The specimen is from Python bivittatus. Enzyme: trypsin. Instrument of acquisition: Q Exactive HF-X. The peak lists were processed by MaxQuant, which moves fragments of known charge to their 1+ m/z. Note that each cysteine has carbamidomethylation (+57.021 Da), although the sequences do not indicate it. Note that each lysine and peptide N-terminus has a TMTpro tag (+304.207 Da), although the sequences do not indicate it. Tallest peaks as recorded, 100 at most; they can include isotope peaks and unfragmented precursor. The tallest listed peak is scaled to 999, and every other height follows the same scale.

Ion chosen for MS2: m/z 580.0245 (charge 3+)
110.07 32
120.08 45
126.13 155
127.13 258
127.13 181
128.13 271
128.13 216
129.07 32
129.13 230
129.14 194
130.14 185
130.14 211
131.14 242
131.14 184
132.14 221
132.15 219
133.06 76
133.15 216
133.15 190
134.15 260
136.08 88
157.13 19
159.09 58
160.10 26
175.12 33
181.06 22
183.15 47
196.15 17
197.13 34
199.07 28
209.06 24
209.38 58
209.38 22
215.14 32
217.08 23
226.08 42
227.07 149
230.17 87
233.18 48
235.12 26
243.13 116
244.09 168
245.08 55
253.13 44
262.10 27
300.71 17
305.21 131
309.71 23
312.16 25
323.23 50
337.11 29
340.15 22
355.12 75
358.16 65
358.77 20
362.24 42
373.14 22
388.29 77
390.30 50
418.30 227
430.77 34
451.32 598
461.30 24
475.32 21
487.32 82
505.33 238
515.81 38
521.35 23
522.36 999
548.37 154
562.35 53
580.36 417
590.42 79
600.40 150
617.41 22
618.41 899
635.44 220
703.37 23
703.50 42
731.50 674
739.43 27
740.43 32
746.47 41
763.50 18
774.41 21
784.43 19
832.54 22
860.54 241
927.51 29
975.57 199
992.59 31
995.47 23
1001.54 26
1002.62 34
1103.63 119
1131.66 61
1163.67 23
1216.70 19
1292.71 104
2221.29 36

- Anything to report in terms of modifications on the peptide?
  Modifications to report: none.

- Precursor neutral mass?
  1737.052 Da, from (m/z − 1.00728) × 3.

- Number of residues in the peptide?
  Length: 10 residues.

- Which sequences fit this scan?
  ISLLEDQLAK, secure, 99%

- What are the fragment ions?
  451.32,y1
522.36,y2
635.44,y3
763.50,y4
418.30,b1
505.33,b2
618.41,b3
731.50,b4
860.54,b5
975.57,b6
1103.63,b7
1216.70,b8
309.71,y3-NH3(2+)
746.47,y4-NH3
487.32,b2-H2O
600.40,b3-H2O
390.30,a1
590.42,a3
703.50,a4
832.54,a5
215.14,int LE-CO
217.08,int ED-CO
227.07,int ED-H2O
243.13,int LE
244.09,int DQ
245.08,int ED
340.15,int LED-H2O
355.12,int EDQ-H2O
358.16,int LED
373.14,int EDQ
305.21,cleaved tag
126.13,reporter
127.13,reporter
127.13,reporter
128.13,reporter
128.13,reporter
129.13,reporter
129.14,reporter
130.14,reporter
130.14,reporter
131.14,reporter
131.14,reporter
132.14,reporter
132.15,reporter
133.15,reporter
133.15,reporter
134.15,reporter

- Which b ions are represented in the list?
  b1, b2, b3, b4, b5, b6, b7 and b8.

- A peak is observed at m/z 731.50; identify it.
  That peak, m/z 731.50, is b4: the first 4 residues (ISLL), charge 1+.